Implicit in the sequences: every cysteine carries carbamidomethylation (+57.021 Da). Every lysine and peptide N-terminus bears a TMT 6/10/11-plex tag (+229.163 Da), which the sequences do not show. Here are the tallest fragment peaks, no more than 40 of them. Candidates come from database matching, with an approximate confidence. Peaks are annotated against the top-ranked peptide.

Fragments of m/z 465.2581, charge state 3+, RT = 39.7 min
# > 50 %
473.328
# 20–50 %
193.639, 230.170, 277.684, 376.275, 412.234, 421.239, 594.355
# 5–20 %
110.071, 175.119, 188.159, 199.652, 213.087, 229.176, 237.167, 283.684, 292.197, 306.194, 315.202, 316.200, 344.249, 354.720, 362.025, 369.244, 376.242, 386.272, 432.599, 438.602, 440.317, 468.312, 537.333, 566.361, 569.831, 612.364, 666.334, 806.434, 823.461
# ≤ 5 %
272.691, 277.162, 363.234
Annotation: [(376.275, "y1"), (473.328, "y2"), (237.167, "y2^2"), (806.434, "b5"), (230.170, "cleaved tag")]
Assignment: MRASMDPK (65%); RMASMDPK (20%)

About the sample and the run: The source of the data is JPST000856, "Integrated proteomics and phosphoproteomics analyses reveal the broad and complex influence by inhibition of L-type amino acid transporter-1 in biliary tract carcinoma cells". In terms of species, the sample is from Homo sapiens. Sample details: strain: KKU-213; material: biliary tract cancer cells; extract: IMAC phosphopeptide enrichment. Peptides were generated by digestion with trypsin. The mass spectrometer was Q Exactive.